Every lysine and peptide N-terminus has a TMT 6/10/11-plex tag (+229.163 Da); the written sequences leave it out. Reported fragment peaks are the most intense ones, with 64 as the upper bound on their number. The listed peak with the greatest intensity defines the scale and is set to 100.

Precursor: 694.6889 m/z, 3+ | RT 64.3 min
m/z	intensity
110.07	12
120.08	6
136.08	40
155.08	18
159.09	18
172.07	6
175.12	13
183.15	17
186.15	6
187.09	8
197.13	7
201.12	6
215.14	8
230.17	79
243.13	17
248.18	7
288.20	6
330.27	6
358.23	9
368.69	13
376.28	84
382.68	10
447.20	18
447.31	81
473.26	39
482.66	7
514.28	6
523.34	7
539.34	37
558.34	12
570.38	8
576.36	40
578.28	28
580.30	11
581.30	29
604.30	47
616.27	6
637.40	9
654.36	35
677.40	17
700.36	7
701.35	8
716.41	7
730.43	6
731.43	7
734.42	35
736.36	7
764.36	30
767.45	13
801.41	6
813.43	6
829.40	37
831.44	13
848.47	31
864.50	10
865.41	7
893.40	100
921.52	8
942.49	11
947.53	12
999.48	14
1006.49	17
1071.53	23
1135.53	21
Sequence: M[Oxidation]SGGWELEVNGTEAK, almost certain
Calculated mass: 2081.0505 Da
Precursor error: -2.7 ppm
Share of listed intensity explained: 60%
Backbone bonds with an ion: 11 of 14
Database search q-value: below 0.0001
From protein: Complement component 1 Q subcomponent-binding protein, mitochondrial (C1QBP, F7AJM6)
Location: 103-117
Observed mass: 2081.045 Da
Peak labels: b6 = 893.40 | y1 = 376.28 | y2 = 447.31 | whole tag = 230.17 | y3 = 576.36 | b6-CH4SO = 829.40 | y5 = 734.42 | y6 = 848.47 | b5 = 764.36 | b4 = 578.28 | b8-CH4SO = 1071.53 | b8 = 1135.53 | imm W = 159.09 | y4 = 677.40 | EL internal = 243.13 | b7 = 1006.49 | y6-NH3 = 831.44 | y7 = 947.53 | y3-H2O = 558.34 | b7-CH4SO = 942.49 | EL-CO internal = 215.14 | b5-CH4SO = 700.36 | a5 = 736.36 | y5-H2O = 716.41 | a6 = 865.41 | b4-CH4SO = 514.28 | y13-NH3++ = 801.41 | NG internal = 172.07

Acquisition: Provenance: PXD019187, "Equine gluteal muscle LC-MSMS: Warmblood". organism=Equus caballus. Recorded for this sample: strain: Warmblood; material: gluteus medius muscle; mixed groups: myofibrillar myopathy and control horses in one TMT10 set; extract: RIPA buffer protein extract, tryptic peptides. The peptides result from digestion with trypsin. Instrument for these spectra: Q Exactive HF.